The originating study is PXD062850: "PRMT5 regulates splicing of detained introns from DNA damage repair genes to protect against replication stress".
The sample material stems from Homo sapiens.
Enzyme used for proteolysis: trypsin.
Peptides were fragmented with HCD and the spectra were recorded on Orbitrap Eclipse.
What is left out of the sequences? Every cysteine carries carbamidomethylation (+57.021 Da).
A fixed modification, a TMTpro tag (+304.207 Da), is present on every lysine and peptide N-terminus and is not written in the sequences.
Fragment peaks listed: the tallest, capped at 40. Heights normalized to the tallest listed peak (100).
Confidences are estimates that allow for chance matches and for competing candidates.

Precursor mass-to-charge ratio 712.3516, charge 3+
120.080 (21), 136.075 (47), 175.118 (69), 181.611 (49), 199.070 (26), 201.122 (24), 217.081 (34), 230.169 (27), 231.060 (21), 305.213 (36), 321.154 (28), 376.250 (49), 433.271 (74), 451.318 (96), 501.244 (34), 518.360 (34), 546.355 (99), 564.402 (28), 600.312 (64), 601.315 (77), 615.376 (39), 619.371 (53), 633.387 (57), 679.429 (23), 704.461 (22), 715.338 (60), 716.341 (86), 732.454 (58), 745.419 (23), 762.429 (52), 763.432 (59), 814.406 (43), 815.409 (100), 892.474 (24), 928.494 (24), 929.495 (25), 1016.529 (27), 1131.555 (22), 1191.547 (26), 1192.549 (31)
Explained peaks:
ion	m/z
y1	175.12
y3	501.24
y4	600.31
y5	715.34
y6	814.41
b1	376.25
b2	433.27
b3	546.36
b4	633.39
b5	762.43
y2-NH3	321.15
b4-H2O	615.38
a3	518.36
int. SE-H2O	199.07
int. LS	201.12
int. SE	217.08
int. DD	231.06
imm(Y)	136.08
tag ion	305.21
Ranked matches:
- AGLSEEDDSLVDVYYR [firm]
Modifications: only the fixed ones
Explained intensity: 50%
Bond coverage: 10 of 15
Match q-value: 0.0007
Protein: Protein RRP5 homolog (PDCD11, Q14690)
Protein positions: 1490-1505
Organism: Homo sapiens